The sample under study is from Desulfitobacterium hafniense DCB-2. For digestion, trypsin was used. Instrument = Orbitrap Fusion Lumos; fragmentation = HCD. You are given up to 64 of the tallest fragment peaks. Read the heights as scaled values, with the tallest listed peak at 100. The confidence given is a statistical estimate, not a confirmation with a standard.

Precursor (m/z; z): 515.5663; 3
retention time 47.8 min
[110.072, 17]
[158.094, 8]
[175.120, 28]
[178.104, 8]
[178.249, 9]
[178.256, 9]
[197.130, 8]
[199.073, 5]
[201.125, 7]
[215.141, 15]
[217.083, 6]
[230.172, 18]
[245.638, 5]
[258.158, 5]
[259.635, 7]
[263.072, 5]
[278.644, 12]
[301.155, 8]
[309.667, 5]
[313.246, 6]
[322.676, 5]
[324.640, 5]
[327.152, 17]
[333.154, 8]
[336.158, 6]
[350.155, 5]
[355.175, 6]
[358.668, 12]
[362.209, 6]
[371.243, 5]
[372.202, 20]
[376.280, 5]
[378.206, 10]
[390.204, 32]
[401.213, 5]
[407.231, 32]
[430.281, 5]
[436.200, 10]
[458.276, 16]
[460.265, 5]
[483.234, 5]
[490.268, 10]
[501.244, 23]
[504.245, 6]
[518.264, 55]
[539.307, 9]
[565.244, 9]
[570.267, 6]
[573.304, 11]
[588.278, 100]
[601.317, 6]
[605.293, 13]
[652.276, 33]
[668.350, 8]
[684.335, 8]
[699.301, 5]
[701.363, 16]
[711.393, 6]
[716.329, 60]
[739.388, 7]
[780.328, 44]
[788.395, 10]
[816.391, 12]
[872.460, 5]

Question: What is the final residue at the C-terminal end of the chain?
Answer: Arginine, written R.

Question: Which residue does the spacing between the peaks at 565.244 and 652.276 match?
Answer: Observed difference: 87.032. Matching residue: serine (S). Residue mass: 87.032.

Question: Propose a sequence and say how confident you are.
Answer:
1) [TMT6plex]-C[Carbamidomethyl]QM[Oxidation]DLSENM[Oxidation]R, very strong, 99%

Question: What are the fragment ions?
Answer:
158.094 → y1-NH3
175.120 → y1
230.172 → cleaved tag
258.158 → y2-CH4SO
362.209 → a1
372.202 → y3-CH4SO
390.204 → b1
436.200 → y3
490.268 → a2
501.244 → y4-CH4SO
518.264 → b2
565.244 → y4
588.278 → y5-CH4SO
652.276 → y5
701.363 → y6-CH4SO
716.329 → b4-CH4SO
780.328 → b4
816.391 → y7-CH4SO

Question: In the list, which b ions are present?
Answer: b1, b2 and b4.

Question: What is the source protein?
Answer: Prokaryotic membrane lipoprotein lipid attachment site profile (Dhaf_3681, B8FR11), residues 226 to 235.